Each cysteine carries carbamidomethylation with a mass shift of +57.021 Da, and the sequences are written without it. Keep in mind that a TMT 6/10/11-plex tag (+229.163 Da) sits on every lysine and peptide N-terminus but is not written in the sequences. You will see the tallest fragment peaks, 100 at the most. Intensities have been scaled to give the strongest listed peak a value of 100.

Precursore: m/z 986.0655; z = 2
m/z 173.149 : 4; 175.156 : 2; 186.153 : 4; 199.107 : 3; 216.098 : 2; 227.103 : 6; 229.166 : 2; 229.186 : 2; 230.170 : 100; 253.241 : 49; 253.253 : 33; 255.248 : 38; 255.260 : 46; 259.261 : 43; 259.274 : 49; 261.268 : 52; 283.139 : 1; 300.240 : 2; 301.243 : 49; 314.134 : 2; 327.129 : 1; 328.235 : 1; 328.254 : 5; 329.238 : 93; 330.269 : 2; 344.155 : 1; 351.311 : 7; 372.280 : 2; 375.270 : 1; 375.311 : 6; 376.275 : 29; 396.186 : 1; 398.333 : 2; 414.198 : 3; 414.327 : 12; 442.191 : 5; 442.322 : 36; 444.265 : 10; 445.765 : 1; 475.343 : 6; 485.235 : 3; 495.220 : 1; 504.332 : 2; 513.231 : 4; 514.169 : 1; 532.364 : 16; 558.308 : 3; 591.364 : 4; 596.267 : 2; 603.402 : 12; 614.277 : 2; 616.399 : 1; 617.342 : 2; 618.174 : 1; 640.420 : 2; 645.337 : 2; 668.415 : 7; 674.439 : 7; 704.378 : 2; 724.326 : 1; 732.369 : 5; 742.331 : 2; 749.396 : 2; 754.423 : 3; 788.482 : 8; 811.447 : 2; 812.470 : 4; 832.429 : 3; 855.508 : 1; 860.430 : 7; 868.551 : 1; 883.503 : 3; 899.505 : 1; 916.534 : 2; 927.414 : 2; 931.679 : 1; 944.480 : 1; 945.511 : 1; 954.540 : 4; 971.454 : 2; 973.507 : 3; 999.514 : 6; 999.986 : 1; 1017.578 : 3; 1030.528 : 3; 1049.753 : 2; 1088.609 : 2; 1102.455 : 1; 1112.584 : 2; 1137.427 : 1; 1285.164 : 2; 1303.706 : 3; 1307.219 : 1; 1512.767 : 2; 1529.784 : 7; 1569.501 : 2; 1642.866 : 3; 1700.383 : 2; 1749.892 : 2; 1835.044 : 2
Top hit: VIPESGAATQNAAGVK
Conf.: 0.99
Other possibilities: none
Precursor error: -1.9 ppm
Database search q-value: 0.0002
Order not shown by the fragments: P3-E4, S5-G6
Labelled peaks:
| m/z | ion |
|---|---|
| 376.275 | y1+ |
| 475.343 | y2+ |
| 532.364 | y3+ |
| 603.402 | y4+ |
| 674.439 | y5+ |
| 788.482 | y6+ |
| 916.534 | y7+ |
| 1017.578 | y8+ |
| 1088.609 | y9+ |
| 1303.706 | y12+ |
| 329.238 | b1+ |
| 442.322 | b2+ |
| 668.415 | b4+ |
| 812.470 | b6+ |
| 883.503 | b7+ |
| 954.540 | b8+ |
| 899.505 | y7-NH3+ |
| 1512.767 | y14-NH3+ |
| 301.243 | a1+ |
| 414.327 | a2+ |
| 640.420 | a4+ |
| 855.508 | a7+ |
| 216.098 | internal SGA |
| 314.134 | internal PES |
| 344.155 | internal TQN |
| 442.191 | internal PESGA |
| 513.231 | internal PESGAA |
| 230.170 | cleaved tag |

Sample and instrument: Sampled organism(s): Mytilus galloprovincialis. Experimental condition: material: oocytes; multiplexed conditions: seawater control, DMSO 1.5 M, ethylene glycol 1.5 M, each cryoprotectant with flash freezing or monitored slow freezing; fraction: 5. Proteolysis was carried out with trypsin. Instrument: LTQ Orbitrap Elite.